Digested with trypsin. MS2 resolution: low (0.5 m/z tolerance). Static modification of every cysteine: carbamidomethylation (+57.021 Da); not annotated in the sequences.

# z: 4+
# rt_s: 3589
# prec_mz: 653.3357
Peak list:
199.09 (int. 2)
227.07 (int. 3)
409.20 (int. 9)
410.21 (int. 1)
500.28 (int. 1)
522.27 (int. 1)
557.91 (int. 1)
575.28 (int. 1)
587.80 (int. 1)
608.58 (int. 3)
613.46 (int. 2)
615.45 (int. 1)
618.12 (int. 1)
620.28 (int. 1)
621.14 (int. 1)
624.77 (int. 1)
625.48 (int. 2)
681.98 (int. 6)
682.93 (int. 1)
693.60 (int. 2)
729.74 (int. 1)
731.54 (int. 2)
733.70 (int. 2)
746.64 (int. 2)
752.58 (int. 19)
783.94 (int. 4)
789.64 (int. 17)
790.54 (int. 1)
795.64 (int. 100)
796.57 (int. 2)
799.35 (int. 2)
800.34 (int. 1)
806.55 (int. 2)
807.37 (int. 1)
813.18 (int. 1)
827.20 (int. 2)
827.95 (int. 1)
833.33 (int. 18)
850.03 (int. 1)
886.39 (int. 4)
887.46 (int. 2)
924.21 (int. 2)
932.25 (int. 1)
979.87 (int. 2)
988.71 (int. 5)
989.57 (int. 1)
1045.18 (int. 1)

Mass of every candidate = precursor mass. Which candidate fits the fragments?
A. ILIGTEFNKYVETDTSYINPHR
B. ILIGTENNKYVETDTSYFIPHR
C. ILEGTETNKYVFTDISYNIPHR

ILEGTETNKYVFTDISYNIPHR, listed as C.

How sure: confident, 99%
Fragment annotation: 227.07: b2, 409.20: y3, 410.21: y3 M+1, 608.58: y10++, 681.98: y11++, 731.54: y12++, 752.58: y19+++, 789.64: y20-H2O+++, 795.64: y20+++, 799.35: y6, 800.34: y6 M+1, 806.55: b14++, 833.33: y21+++, 886.39: y7, 887.46: y7 M+1